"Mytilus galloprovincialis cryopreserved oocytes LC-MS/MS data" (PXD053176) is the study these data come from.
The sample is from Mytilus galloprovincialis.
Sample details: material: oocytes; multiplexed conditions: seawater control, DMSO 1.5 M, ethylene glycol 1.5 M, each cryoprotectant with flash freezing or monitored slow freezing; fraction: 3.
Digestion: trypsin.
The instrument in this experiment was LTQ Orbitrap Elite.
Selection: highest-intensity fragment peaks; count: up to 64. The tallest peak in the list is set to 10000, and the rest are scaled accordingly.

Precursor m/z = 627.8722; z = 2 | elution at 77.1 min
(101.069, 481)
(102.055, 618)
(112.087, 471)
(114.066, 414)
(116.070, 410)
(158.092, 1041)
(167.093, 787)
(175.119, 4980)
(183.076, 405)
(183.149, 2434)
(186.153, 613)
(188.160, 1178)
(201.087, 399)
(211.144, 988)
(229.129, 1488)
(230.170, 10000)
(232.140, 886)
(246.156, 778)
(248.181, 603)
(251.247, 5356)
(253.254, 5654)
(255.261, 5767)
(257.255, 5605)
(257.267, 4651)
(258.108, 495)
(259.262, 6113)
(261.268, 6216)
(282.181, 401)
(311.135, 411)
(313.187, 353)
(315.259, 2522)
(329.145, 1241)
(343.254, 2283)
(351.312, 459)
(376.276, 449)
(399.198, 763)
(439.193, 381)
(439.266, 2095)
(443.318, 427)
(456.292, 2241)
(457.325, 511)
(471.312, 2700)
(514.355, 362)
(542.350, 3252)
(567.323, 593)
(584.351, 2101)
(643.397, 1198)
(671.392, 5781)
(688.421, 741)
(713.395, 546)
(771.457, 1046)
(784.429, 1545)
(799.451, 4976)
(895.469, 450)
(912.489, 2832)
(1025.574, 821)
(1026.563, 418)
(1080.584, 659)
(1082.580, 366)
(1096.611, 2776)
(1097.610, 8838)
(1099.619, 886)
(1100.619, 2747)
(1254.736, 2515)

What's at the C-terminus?
It is arginine (R).

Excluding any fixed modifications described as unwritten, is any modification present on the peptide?
Yes: a TMT 6/10/11-plex tag on the N-terminus.

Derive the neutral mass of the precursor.
M = (m/z − 1.00728) × 2 = 1253.730 Da.

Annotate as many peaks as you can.
m/z 101.069: imm(Q)
m/z 102.055: imm(E)
m/z 112.087: imm(R-NH3)
m/z 158.092: y1-NH3
m/z 175.119: y1
m/z 229.129: y2-NH3
m/z 230.170: intact tag
m/z 246.156: y2
m/z 282.181: internal-PIA
m/z 311.135: internal-QAE-H2O
m/z 315.259: a1
m/z 329.145: internal-QAE
m/z 343.254: b1
m/z 439.266: y4-NH3
m/z 443.318: a2
m/z 456.292: y4
m/z 471.312: b2
m/z 514.355: a3
m/z 542.350: b3
m/z 567.323: y5-NH3
m/z 584.351: y5
m/z 643.397: a4
m/z 671.392: b4
m/z 713.395: y6
m/z 771.457: a5
m/z 784.429: y7
m/z 799.451: b5
m/z 895.469: y8-NH3
m/z 912.489: y8
m/z 1254.736: parent

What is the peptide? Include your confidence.
[+229.1629]-IQAEQPIAR, 99%

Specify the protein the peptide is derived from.
Alpha-mannosidase (MGAL_10B082216, A0A8B6DBK2), residues 124 to 132.

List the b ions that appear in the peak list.
b1, b2, b3, b4 and b5.